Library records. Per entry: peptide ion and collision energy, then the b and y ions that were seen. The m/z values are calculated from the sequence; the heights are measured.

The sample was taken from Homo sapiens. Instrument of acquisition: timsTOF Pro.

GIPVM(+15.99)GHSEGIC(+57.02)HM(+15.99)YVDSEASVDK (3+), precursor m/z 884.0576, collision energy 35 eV
(698.806, 100) (y12++)
(514.269, 93) (b5)
(1142.469, 87) (y20++)
(1068.952, 85) (y19++)
(1094.530, 85) (b11)
(735.352, 78) (y7)
(268.166, 69) (b3)
(630.277, 69) (y11++)
(850.379, 66) (y8)
(769.831, 59) (b14++)
(696.313, 57) (b13++)
(262.140, 52) (y2)
(778.821, 52) (y13++)
(949.447, 51) (y9)
(519.277, 48) (y5)
(367.234, 47) (b4)
(361.208, 44) (y3)
(958.410, 44) (b17++)
(924.424, 41) (b9)
(1192.004, 35) (y21++)
(1040.441, 29) (y18++)
(1391.620, 27) (b13)
(1195.016, 25) (b22++)
(1240.530, 25) (y22++)
(708.350, 24) (b7)
(851.363, 22) (b15++)

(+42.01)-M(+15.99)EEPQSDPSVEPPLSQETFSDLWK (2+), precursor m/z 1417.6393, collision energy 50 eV
(448.138, 100) (b3)
(795.404, 97) (y6)
(875.309, 91) (b7)
(333.192, 88) (y2)
(446.276, 78) (y3)
(561.303, 78) (y4)
(673.250, 78) (b5)
(1287.505, 69) (b11)
(1059.394, 66) (b9)
(1153.552, 58) (y9)
(760.282, 55) (b6)
(319.096, 35) (b2)
(648.335, 32) (y5)
(1158.462, 32) (b10)
(896.451, 31) (y7)
(1547.774, 15) (y13)
(1025.494, 14) (y8)
(1240.584, 14) (y10)
(1676.817, 14) (y14)

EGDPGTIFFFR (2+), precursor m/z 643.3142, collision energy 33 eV
(469.256, 100) (y3)
(616.324, 91) (y4)
(830.456, 51) (y6)
(322.187, 42) (y2)
(729.408, 40) (y5)
(887.477, 34) (y7)
(557.220, 27) (b6)
(984.530, 27) (y8)
(1099.557, 25) (y9)
(670.304, 23) (b7)
(456.173, 21) (b5)
(302.098, 14) (b3)
(1156.579, 14) (y10)

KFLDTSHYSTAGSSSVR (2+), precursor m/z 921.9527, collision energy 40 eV
(504.282, 100) (b4)
(692.361, 72) (b6)
(389.255, 50) (b3)
(1151.544, 46) (y11)
(829.420, 45) (b7)
(592.305, 44) (y6)
(663.342, 42) (y7)
(851.422, 41) (y9)
(605.329, 39) (b5)
(764.390, 39) (y8)
(535.283, 26) (y5)
(1238.576, 22) (y12)
(1339.624, 20) (y13)
(1014.485, 19) (y10)
(1454.651, 19) (y14)
(992.484, 12) (b8)

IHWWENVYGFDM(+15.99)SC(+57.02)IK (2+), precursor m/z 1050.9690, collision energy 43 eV
(437.230, 100) (b3)
(1136.475, 85) (y9)
(260.197, 69) (y2)
(752.352, 63) (b5)
(251.150, 62) (b2)
(866.394, 55) (b6)
(1235.543, 49) (y10)
(1349.586, 46) (y11)
(654.295, 41) (y5)
(623.309, 40) (b4)
(420.228, 37) (y3)
(916.390, 36) (y7)
(965.463, 36) (b7)
(1332.616, 32) (b10)
(973.412, 27) (y8)
(769.322, 23) (y6)
(1128.526, 23) (b8)
(1447.643, 21) (b11)

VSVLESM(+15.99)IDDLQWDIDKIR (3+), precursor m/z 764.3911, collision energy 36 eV
(946.957, 100) (y15++)
(1003.499, 77) (y16++)
(882.435, 74) (y14++)
(651.346, 70) (y10++)
(644.409, 69) (y5)
(1096.549, 60) (y18++)
(945.515, 53) (y7)
(593.833, 48) (y9++)
(759.436, 47) (y6)
(286.176, 45) (b3)
(765.402, 43) (y12++)
(531.325, 42) (y4)
(473.261, 41) (y7++)
(762.370, 41) (b7)
(416.298, 38) (y3)
(708.859, 38) (y11++)
(528.303, 37) (b5)
(838.919, 36) (y13++)
(1053.033, 34) (y17++)
(875.454, 30) (b8)
(990.481, 30) (b9)
(1186.658, 26) (y9)
(399.260, 23) (b4)
(1073.574, 23) (y8)
(1002.485, 23) (b17++)
(1301.685, 17) (y10)
(1218.592, 6) (b11)